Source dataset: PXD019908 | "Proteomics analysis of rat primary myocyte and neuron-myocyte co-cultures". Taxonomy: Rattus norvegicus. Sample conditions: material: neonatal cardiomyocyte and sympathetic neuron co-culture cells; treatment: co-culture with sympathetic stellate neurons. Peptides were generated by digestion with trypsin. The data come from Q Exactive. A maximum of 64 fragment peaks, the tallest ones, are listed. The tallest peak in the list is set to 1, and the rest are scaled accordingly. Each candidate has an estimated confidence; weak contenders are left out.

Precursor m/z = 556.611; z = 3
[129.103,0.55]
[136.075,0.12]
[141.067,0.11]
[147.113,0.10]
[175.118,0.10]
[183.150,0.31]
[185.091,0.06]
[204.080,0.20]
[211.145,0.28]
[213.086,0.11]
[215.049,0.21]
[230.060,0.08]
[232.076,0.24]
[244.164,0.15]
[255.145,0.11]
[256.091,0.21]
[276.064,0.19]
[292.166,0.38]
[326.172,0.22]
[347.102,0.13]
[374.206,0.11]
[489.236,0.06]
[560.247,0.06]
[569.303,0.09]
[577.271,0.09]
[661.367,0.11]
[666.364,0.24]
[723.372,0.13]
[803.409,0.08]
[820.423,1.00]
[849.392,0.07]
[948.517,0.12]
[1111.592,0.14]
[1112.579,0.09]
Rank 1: AC[+57.0215]DPIYKPGPPNNPK
Est. probability: 99%
Modifications: carbamidomethylation on C2 | Monoisotopic mass: 1666.8137 Da | Explained intensity: 83% | Cleavages seen: 10 of 14 | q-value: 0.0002 | Precursor neutral mass: 1666.811 Da | Stretches of unproven order: A1-C2, P4-I5, P11-N13
Interpreted peaks: y1 (147.113), y2 (244.164), y5 (569.303), y6 (666.364), y7 (723.372), y8 (820.423), y9 (948.517), y10 (1111.592), y12^2 (661.367), b2 (232.076), b3 (347.102), y1-18 (129.103), y8-17 (803.409), a2 (204.080), internal-PI-28 (183.150), internal-DP-28 (185.091), internal-PI (211.145), internal-DP (213.086), internal-C[+57.0215]D (276.064), internal-YK (292.166), internal-DPI (326.172), internal-PIY (374.206), internal-DPIY (489.236), internal-PGPPNN (577.271), Imm-Y (136.075)